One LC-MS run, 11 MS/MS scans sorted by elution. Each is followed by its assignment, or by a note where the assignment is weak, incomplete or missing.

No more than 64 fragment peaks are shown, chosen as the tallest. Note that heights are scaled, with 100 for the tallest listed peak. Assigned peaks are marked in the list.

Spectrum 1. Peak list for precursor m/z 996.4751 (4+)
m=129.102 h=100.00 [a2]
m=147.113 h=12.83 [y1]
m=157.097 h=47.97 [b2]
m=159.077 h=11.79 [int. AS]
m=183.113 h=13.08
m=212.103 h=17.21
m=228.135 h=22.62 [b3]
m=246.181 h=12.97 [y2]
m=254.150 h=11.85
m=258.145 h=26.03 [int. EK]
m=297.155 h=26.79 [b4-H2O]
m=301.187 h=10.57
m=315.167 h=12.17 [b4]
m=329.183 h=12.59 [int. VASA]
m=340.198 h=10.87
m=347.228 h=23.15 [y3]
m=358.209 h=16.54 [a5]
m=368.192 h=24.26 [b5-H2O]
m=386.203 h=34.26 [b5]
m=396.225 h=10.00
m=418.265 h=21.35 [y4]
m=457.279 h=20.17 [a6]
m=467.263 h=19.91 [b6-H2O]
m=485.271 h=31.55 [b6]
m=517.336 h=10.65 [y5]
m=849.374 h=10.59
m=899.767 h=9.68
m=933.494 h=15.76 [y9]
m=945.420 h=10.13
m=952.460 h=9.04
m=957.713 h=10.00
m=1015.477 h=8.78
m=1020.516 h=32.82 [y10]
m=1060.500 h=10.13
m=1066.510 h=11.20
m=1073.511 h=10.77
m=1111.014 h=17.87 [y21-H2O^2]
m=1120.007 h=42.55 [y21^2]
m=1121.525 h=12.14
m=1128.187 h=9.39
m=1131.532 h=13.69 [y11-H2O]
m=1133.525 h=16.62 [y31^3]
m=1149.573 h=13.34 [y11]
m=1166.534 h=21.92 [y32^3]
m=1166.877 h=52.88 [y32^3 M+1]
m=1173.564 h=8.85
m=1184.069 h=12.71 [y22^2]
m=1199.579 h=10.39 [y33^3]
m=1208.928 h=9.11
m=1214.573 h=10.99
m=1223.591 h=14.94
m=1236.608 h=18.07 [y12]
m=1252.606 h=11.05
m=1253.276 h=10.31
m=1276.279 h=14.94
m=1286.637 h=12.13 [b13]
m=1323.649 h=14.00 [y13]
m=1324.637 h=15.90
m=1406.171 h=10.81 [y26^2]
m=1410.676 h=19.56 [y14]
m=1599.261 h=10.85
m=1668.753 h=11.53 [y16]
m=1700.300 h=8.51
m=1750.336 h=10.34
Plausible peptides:
#1 GVASAVVSDEKQDESLKPSEEKEESSSESGTEEVATVK with an M+1 precursor	90%

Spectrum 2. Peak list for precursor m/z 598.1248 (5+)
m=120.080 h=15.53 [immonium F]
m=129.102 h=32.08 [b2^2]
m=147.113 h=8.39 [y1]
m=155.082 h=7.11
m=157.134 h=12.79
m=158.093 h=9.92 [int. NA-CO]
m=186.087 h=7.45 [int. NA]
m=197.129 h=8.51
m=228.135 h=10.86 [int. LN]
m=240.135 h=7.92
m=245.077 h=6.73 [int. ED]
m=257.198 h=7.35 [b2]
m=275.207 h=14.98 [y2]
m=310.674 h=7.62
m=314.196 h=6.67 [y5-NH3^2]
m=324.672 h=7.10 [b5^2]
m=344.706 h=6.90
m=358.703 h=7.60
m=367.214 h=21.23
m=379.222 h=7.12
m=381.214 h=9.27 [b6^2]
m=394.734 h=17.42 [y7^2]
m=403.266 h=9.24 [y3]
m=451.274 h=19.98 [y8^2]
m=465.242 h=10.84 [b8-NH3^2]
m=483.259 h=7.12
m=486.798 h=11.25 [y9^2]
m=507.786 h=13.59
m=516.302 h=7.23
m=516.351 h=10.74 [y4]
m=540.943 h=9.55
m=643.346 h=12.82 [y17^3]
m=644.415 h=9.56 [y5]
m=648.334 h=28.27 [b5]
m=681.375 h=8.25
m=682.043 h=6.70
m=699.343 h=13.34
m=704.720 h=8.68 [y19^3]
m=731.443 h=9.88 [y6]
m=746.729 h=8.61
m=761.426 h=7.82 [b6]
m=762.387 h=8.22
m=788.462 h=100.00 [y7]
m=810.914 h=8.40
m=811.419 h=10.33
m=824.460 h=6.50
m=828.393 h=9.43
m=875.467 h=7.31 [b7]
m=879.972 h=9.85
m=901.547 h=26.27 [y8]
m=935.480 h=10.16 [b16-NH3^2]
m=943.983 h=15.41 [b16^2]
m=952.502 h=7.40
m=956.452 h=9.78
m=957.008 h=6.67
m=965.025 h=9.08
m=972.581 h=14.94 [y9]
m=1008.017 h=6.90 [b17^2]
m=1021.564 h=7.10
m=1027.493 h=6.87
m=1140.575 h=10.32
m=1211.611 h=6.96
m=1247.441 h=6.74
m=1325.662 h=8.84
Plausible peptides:
#1 KKDFELNALNARIEDEQALGSQLQKK	99%

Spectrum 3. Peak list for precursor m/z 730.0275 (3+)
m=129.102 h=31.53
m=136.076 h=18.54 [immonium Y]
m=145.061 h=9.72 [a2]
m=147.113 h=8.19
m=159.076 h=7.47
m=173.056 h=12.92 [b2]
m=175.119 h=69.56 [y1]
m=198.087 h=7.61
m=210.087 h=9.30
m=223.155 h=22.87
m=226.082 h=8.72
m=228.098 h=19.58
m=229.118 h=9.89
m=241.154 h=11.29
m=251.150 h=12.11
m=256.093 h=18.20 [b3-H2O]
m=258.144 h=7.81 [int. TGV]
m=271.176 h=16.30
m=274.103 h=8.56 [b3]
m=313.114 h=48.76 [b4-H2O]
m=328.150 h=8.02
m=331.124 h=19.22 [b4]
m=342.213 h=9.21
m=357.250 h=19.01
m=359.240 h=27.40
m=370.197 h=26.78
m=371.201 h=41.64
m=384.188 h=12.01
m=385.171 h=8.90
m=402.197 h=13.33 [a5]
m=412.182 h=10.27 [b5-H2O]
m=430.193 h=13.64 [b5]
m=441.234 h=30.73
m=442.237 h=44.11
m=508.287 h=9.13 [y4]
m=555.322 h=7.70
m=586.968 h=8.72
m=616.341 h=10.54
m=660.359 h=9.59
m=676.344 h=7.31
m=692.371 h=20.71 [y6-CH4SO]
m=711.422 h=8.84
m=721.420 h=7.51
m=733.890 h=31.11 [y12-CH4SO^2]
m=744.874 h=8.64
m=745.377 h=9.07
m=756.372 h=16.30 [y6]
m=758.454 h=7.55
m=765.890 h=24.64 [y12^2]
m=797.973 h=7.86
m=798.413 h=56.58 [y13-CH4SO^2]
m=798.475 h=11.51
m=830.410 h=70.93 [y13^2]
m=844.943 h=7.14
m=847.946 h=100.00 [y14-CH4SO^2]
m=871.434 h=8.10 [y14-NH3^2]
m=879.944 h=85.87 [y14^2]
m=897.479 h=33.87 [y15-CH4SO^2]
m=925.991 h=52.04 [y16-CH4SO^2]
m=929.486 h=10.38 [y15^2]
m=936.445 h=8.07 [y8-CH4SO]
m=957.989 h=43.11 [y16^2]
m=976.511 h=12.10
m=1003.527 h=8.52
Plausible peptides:
#1 DGTGVVEFVRKEDM(ox)TYAVR	99%

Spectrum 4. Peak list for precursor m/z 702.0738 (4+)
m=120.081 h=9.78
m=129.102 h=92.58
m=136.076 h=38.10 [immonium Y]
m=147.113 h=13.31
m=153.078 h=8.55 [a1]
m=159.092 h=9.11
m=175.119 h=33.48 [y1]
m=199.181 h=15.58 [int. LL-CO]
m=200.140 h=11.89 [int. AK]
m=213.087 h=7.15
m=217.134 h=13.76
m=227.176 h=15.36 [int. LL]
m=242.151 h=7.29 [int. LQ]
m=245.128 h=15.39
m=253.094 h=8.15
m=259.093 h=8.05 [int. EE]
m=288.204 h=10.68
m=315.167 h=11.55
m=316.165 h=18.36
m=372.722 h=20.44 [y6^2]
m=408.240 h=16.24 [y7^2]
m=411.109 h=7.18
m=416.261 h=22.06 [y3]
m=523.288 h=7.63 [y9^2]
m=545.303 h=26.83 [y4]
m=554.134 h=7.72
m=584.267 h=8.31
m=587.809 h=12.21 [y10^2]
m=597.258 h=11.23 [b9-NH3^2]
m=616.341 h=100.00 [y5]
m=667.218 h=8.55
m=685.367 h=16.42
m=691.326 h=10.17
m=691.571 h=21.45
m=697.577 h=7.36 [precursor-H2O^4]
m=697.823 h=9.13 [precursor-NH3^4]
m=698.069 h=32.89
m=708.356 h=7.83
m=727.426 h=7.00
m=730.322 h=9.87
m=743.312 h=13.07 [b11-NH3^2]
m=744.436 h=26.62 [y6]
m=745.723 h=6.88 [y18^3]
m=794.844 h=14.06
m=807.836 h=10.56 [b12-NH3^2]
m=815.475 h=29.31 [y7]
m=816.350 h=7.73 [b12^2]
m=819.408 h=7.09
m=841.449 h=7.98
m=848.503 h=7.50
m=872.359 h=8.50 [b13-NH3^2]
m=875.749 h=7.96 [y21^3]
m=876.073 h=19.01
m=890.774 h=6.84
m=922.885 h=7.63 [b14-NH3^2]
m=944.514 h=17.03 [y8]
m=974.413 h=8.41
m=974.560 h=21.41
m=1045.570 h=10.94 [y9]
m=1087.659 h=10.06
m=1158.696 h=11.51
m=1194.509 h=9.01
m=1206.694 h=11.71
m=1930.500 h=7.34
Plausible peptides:
#1 (carb)-HDC(cam)DLLREQYEEETEAKAELQR	99%

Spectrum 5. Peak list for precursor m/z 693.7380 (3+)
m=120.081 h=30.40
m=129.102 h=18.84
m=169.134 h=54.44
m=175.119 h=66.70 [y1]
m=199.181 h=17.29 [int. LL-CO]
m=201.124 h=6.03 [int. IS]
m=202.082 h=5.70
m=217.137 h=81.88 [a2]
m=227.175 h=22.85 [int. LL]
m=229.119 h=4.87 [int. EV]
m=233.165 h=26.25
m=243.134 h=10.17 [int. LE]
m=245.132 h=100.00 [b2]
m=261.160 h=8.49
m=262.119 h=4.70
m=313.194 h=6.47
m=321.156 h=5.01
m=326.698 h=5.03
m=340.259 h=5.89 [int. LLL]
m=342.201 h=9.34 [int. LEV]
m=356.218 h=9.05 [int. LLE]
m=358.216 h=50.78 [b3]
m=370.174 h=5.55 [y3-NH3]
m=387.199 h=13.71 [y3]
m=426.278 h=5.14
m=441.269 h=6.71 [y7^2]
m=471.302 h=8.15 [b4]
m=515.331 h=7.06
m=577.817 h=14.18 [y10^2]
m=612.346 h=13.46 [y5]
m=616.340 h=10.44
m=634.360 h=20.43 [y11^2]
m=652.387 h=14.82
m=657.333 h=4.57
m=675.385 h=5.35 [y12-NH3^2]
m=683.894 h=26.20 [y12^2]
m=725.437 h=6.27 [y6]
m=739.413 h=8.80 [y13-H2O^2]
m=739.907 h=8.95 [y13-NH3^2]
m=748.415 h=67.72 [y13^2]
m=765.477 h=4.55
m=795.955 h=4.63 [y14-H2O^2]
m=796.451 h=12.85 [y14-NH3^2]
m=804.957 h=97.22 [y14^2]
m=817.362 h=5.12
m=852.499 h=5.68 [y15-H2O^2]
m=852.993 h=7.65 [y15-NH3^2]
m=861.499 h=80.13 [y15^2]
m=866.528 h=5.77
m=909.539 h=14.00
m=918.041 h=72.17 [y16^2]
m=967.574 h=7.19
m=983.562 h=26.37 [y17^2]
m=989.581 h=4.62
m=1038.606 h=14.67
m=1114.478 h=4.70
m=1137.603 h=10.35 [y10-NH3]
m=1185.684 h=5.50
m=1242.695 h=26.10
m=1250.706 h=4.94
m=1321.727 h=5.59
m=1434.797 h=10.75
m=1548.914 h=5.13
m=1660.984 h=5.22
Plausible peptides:
#1 LMLLLEVISGERLPKPDR	90%

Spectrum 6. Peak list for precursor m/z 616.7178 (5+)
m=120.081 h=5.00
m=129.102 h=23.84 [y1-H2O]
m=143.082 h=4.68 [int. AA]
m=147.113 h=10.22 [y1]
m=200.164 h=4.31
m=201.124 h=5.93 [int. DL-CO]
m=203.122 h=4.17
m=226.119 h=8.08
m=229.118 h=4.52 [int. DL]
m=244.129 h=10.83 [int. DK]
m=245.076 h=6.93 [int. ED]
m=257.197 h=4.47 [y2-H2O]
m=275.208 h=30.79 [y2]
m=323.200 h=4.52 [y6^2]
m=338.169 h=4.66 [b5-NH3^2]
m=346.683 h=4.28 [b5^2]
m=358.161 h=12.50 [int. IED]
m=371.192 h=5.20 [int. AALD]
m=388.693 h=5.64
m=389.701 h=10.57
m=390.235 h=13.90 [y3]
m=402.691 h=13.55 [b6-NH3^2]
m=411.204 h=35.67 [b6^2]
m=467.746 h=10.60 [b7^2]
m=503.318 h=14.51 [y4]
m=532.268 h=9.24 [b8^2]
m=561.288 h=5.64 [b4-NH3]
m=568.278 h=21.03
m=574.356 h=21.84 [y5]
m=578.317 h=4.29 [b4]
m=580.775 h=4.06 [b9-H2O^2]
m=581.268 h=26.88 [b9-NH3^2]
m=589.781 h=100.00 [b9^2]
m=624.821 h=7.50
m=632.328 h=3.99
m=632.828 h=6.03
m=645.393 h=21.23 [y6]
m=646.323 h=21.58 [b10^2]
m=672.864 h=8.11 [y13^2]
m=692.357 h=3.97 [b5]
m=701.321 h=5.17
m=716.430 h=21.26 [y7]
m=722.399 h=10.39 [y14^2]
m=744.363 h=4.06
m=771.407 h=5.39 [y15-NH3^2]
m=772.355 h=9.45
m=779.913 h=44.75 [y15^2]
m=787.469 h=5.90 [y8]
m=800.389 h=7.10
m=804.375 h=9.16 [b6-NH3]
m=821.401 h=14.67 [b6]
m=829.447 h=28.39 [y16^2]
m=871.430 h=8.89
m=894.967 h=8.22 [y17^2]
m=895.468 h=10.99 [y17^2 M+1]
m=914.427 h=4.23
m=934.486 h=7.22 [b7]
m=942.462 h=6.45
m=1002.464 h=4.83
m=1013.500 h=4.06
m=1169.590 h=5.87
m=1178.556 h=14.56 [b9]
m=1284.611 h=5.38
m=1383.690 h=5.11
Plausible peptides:
#1 (carb)-HRLQNEIEDLMVDVERSNAAAAALDKK	99%

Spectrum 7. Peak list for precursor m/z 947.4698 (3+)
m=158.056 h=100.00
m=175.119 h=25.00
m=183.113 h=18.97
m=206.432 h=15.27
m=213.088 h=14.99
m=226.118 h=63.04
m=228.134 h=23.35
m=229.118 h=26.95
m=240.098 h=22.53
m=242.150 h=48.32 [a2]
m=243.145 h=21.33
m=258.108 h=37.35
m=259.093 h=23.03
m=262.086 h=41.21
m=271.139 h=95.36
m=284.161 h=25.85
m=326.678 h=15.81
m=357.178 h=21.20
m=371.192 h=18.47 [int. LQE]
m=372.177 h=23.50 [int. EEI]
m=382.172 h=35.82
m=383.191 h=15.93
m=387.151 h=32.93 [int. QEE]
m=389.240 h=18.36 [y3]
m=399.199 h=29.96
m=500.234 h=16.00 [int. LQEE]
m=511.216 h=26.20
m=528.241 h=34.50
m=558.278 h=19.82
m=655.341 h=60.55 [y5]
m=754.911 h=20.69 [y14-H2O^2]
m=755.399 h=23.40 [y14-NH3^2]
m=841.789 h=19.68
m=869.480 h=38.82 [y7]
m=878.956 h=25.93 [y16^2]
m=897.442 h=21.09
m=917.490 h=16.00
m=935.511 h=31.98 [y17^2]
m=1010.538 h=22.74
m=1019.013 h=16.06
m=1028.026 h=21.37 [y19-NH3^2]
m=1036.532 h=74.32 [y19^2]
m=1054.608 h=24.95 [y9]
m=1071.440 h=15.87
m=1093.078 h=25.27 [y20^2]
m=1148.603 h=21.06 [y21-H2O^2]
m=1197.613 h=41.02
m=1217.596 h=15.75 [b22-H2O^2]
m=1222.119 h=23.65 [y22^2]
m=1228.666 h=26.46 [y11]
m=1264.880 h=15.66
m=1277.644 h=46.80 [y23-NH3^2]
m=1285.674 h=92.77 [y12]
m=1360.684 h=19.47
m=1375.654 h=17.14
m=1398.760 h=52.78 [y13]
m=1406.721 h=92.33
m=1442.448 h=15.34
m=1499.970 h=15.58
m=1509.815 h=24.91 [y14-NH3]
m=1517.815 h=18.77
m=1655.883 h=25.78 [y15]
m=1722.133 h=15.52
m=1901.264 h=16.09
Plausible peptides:
#1 (ac)-NLQEEISDLTEQLGSSGKTIHELEK	90%

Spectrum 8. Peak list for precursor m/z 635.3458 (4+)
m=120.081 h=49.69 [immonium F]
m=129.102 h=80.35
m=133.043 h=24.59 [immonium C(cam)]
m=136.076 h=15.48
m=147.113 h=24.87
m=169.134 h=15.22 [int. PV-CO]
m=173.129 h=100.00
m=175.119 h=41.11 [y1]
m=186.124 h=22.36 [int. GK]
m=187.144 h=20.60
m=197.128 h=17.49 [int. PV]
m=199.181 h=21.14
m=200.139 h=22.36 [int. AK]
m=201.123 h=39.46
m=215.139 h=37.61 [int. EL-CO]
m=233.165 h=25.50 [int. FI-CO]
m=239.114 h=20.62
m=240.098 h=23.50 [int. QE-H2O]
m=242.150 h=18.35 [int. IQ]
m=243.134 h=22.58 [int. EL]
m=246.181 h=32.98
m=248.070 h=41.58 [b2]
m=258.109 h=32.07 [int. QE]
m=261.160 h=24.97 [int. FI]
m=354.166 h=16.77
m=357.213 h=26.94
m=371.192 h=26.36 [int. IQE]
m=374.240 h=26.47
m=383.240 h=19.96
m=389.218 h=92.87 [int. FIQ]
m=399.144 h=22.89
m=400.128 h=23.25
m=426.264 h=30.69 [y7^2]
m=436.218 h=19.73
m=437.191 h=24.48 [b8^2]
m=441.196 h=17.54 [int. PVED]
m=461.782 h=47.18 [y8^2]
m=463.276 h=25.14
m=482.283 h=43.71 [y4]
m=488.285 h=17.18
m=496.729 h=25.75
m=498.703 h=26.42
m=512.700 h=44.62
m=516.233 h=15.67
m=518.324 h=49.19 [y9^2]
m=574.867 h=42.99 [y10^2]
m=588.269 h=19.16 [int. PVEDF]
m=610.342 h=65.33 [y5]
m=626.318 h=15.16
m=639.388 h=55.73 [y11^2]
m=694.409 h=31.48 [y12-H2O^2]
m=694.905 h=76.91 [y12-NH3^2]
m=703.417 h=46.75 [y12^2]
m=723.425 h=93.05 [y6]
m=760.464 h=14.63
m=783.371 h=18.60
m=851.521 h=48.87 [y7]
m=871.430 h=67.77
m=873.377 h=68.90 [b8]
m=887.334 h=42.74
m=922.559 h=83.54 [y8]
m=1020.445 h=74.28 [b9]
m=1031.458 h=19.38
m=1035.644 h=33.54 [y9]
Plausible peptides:
#1 SC(cam)GKPVEDFIQELLAKLQGLHR	99%

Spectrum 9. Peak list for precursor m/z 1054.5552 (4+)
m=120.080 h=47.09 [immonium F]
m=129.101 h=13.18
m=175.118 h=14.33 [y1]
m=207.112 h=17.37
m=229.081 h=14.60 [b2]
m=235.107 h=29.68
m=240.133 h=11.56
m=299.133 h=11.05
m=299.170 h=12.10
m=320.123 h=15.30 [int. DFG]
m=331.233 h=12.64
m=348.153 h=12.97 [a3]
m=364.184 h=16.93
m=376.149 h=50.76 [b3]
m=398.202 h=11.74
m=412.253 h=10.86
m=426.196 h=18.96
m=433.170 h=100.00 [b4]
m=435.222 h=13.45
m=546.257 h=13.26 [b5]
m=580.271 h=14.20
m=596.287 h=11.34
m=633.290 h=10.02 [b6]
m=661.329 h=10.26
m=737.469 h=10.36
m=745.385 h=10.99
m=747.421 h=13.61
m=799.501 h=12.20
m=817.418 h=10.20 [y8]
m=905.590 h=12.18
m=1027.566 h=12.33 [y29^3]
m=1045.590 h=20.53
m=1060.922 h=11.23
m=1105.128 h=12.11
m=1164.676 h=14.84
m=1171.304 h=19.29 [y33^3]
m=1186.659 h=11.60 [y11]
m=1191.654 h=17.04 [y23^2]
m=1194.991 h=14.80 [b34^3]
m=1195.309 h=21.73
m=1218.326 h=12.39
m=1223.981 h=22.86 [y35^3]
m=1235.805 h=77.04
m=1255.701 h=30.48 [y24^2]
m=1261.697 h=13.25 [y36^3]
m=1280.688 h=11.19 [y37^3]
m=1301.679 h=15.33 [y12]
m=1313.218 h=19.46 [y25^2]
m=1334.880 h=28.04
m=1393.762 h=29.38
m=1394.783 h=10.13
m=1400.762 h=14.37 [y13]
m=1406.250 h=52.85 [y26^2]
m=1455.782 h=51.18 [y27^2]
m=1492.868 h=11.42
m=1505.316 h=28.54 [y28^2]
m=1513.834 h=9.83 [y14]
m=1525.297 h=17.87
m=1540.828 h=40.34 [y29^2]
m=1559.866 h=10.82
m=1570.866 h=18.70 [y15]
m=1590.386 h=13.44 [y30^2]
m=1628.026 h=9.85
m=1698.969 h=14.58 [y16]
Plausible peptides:
#1 (ac)-ADFGISAGQFVAVVWDKSSPVEALKGLVDKLQALTGNEGR	99%

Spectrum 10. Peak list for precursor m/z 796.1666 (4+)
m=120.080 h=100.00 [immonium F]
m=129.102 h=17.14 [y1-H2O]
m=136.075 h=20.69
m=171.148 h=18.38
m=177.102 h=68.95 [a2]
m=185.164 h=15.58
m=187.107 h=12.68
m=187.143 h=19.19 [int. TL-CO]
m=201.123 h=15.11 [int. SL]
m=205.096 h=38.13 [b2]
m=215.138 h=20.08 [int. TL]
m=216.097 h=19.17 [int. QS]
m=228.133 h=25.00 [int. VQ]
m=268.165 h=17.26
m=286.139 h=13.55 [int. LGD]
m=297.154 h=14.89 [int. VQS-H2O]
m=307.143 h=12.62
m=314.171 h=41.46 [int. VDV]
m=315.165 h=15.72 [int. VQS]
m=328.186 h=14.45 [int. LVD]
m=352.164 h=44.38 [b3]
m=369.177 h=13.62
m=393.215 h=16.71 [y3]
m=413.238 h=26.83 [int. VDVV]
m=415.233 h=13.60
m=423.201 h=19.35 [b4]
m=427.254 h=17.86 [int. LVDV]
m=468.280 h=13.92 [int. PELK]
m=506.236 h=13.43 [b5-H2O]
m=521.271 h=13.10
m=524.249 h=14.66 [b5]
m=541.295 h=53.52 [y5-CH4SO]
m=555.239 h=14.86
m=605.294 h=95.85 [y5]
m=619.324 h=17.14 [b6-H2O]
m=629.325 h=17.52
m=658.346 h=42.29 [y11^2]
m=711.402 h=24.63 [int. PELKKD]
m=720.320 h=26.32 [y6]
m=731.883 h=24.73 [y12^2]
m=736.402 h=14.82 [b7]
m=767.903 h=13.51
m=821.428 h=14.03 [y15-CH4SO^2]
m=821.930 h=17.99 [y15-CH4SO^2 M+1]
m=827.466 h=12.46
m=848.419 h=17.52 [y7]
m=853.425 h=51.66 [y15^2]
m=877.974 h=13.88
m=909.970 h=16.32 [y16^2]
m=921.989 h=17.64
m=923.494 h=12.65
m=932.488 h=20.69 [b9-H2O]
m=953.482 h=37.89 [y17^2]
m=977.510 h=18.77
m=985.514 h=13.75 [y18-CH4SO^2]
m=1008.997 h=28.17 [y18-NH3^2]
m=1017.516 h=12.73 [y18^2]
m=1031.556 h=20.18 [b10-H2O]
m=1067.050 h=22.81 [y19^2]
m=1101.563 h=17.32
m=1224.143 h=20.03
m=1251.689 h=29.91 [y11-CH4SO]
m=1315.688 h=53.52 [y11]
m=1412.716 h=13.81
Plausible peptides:
#1 GFFATLVDVVVQSLGDAFPELKKDPDM(ox)VK	99%

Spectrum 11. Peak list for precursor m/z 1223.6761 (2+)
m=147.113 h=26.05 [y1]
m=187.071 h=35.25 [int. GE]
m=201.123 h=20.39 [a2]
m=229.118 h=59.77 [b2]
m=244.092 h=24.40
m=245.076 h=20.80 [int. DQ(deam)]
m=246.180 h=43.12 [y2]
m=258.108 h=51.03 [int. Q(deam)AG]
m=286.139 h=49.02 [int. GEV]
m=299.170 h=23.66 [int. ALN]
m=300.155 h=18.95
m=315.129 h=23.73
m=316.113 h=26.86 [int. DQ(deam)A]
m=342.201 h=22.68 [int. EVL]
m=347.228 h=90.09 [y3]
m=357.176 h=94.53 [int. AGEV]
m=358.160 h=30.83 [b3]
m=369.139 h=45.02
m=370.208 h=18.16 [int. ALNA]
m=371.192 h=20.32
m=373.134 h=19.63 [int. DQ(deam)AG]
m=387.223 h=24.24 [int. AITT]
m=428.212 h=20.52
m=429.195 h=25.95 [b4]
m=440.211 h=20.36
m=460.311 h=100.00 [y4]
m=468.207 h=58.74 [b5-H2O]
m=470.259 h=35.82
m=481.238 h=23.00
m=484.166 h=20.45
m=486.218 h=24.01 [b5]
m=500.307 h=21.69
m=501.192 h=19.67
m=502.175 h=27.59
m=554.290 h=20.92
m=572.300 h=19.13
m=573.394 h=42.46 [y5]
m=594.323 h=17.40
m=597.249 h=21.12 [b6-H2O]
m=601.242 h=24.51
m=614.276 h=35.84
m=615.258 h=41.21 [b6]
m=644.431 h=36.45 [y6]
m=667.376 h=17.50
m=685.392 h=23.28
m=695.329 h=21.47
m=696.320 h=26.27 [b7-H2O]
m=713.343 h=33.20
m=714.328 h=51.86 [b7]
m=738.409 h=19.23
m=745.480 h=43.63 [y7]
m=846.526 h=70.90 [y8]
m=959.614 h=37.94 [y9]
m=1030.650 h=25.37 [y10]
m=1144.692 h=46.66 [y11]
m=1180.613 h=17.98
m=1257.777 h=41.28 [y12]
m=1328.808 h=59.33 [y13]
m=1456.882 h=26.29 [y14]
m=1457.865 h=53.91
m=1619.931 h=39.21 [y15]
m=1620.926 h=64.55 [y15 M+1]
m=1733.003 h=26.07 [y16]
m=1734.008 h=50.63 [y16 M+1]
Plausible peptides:
#1 LDQ(deam)AGEVLYQALNAITTAILTVK	60%
#2 LDQAGEVLYQ(deam)ALNAITTAILTVK	35%

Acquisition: This one is from Homo sapiens. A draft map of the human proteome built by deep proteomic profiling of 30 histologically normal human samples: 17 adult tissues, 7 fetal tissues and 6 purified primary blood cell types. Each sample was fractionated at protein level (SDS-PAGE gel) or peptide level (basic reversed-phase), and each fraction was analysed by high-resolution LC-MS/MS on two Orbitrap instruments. Recorded for this sample: clinical group: histologically normal; time: fetal; material: heart; extract: basic reversed-phase peptide fractionation; method: basic reversed-phase fractionation, LTQ Orbitrap Elite; fraction: 01. Proteins were subjected to digestion with trypsin. For these spectra the fragmentation method was HCD.